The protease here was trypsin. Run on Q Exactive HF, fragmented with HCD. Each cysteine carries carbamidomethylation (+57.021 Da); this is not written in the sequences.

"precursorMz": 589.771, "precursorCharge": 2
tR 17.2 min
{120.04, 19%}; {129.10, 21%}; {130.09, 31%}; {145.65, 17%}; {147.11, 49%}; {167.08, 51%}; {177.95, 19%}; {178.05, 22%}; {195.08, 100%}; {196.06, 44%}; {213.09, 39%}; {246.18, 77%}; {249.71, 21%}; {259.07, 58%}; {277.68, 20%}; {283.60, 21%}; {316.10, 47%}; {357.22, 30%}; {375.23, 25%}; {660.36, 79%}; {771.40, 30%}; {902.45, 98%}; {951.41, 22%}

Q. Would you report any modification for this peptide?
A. Yes, the peptide bears oxidation on M2.

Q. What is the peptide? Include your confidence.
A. {"EM(ox)GGQADVEVK": "99%"}

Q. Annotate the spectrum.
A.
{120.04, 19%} unassigned; {129.10, 21%} y1-H2O; {130.09, 31%} y1-NH3; {145.65, 17%} unassigned; {147.11, 49%} y1; {167.08, 51%} unassigned; {177.95, 19%} unassigned; {178.05, 22%} unassigned; {195.08, 100%} unassigned; {196.06, 44%} unassigned; {213.09, 39%} b2-CH4SO; {246.18, 77%} y2; {249.71, 21%} unassigned; {259.07, 58%} b2-H2O; {277.68, 20%} unassigned; {283.60, 21%} unassigned; {316.10, 47%} b3-H2O; {357.22, 30%} y3-H2O; {375.23, 25%} y3; {660.36, 79%} y6; {771.40, 30%} unassigned; {902.45, 98%} y9; {951.41, 22%} unassigned

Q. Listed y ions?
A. y1, y2, y3, y6 and y9.

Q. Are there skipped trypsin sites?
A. None present.